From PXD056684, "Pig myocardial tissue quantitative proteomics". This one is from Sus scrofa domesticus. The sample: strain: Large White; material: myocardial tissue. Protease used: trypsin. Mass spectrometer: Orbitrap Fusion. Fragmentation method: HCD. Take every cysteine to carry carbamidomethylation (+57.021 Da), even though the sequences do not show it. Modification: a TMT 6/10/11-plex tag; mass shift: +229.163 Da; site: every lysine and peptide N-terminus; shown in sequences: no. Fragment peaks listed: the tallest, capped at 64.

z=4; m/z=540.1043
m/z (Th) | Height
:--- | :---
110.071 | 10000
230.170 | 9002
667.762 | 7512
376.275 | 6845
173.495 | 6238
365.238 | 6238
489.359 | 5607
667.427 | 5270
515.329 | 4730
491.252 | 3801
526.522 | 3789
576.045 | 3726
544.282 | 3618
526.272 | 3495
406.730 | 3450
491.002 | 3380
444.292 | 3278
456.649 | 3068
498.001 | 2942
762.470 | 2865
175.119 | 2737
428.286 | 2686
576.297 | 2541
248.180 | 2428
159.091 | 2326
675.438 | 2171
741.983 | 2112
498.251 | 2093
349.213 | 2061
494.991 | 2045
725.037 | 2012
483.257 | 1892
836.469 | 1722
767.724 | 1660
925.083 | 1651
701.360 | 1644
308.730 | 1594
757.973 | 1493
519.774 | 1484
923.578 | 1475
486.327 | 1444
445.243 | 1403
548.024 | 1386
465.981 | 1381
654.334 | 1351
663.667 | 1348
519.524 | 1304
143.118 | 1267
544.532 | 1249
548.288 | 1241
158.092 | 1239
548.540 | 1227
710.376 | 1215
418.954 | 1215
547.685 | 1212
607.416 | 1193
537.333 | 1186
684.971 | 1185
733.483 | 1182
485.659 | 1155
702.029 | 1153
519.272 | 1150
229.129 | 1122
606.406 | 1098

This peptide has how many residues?
Length: 11 residues.

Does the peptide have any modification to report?
No, nothing to report.

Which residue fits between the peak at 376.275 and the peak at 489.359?
Between the peaks lies a gap of 113.084, matching leucine or isoleucine (L/I), for which the residue mass is 113.084.

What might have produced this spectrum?
* GKPKPSISWLK	99%

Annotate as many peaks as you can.
376.28,y1 +K
489.36,y2 +L
675.44,y3 +W
762.47,y4 +S
428.29,b6^3+
465.98,b7^3+ +I
741.98,b8^2+ +S
494.99,b8^3+
159.09,immonium W
230.17,tag ion